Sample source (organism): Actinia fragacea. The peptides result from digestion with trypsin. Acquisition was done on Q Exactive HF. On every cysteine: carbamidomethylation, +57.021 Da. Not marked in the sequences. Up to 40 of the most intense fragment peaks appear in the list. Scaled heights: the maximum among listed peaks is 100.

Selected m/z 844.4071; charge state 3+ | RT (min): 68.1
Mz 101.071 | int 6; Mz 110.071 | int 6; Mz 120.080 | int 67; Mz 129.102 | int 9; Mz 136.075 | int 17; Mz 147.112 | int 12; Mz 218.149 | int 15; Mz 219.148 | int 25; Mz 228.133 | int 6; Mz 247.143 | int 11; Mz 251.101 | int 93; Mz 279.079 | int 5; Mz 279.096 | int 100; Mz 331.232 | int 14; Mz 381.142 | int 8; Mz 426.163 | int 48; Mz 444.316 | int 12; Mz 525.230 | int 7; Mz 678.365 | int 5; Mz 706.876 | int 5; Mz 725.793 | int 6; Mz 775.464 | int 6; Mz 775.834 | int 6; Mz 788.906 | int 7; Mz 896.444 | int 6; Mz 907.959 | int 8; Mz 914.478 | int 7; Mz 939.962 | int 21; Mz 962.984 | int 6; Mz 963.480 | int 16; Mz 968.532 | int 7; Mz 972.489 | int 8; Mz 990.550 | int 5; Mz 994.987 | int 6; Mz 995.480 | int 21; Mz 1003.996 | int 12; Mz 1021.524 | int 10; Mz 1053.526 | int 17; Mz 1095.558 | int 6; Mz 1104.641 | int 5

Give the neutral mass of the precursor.
First m/z − 1.00728, then × 3: 2530.199 Da.

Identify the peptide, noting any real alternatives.
DYFVQSTDYGHDLNTAM(+15.99)ILLAK
Match probability: 0.99

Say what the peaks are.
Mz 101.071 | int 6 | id immonium Q; Mz 110.071 | int 6 | id immonium H; Mz 120.080 | int 67 | id immonium F; Mz 129.102 | int 9 | id y1-H2O+; Mz 136.075 | int 17 | id immonium Y; Mz 147.112 | int 12 | id y1+; Mz 218.149 | int 15 | id y2+; Mz 219.148 | int 25 | id int FV-CO; Mz 228.133 | int 6 | id int VQ; Mz 247.143 | int 11 | id int FV; Mz 251.101 | int 93 | id a2+; Mz 279.079 | int 5 | id ?; Mz 279.096 | int 100 | id b2+; Mz 331.232 | int 14 | id y3+; Mz 381.142 | int 8 | id ?; Mz 426.163 | int 48 | id b3+; Mz 444.316 | int 12 | id y4+; Mz 525.230 | int 7 | id b4+; Mz 678.365 | int 5 | id y12++; Mz 706.876 | int 5 | id y13++; Mz 725.793 | int 6 | id ?; Mz 775.464 | int 6 | id y7+; Mz 775.834 | int 6 | id ?; Mz 788.906 | int 7 | id ?; Mz 896.444 | int 6 | id y16++; Mz 907.959 | int 8 | id y17-CH4SO++; Mz 914.478 | int 7 | id ?; Mz 939.962 | int 21 | id y17++; Mz 962.984 | int 6 | id ?; Mz 963.480 | int 16 | id ?; Mz 968.532 | int 7 | id ?; Mz 972.489 | int 8 | id ?; Mz 990.550 | int 5 | id y9+; Mz 994.987 | int 6 | id y18-H2O++; Mz 995.480 | int 21 | id y18-NH3++; Mz 1003.996 | int 12 | id y18++; Mz 1021.524 | int 10 | id y19-CH4SO++; Mz 1053.526 | int 17 | id y19++; Mz 1095.558 | int 6 | id ?; Mz 1104.641 | int 5 | id ?

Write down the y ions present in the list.
y1, y2, y3, y4, y7, y9, y12, y13, y16, y17, y18 and y19.

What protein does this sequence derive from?
Spectrin beta chain (LOC116290061, A0A6P8HCV3, Actinia tenebrosa), residues 696 to 717.

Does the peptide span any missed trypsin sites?
No missed sites.

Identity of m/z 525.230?
m/z 525.230 is identified as b4+, representing the first 4 residues (DYFV), charge 1+.